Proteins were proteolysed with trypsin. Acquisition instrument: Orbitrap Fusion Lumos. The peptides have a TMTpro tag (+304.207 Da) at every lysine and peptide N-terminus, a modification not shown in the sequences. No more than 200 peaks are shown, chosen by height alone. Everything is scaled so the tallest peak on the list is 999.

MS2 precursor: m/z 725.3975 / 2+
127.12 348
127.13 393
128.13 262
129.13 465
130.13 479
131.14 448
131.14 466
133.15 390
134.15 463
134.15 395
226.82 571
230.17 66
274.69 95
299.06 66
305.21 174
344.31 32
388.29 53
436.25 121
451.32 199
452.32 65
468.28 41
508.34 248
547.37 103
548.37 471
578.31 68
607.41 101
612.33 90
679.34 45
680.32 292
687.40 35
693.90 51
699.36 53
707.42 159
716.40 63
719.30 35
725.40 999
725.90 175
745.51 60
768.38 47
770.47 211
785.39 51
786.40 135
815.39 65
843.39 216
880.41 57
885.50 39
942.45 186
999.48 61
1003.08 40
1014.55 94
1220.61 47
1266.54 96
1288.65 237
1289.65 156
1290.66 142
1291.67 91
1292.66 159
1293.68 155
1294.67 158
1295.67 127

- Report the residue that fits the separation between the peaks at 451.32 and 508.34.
  They sit 57.02 apart, and that matches glycine (G) (residue mass 57.02).

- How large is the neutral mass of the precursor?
  The calculation (m/z − 1.00728) × 2 returns 1448.780 Da.

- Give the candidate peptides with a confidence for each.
  MEDYVGK
Confidence: firm

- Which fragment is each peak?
    127.12 reporter
  127.13 reporter
  128.13 reporter
  129.13 reporter
  130.13 reporter
  131.14 reporter
  131.14 reporter
  133.15 reporter
  134.15 reporter
  134.15 reporter
  305.21 cleaved tag
  436.25 b1
  451.32 y1
  452.32 y1 iso1
  508.34 y2
  607.41 y3
  680.32 b3
  716.40 p-18^2+
  725.40 p^2+
  725.90 p^2+ iso1
  770.47 y4
  815.39 a4
  843.39 b4
  885.50 y5
  942.45 b5
  999.48 b6
  1014.55 y6
Likely co-fragmented peptide: YGSSSYDSDFGGTPK/3 at m/z 726.03, with y2 548.37, b3 612.33, b4 699.36, b5 786.40, b9 1266.54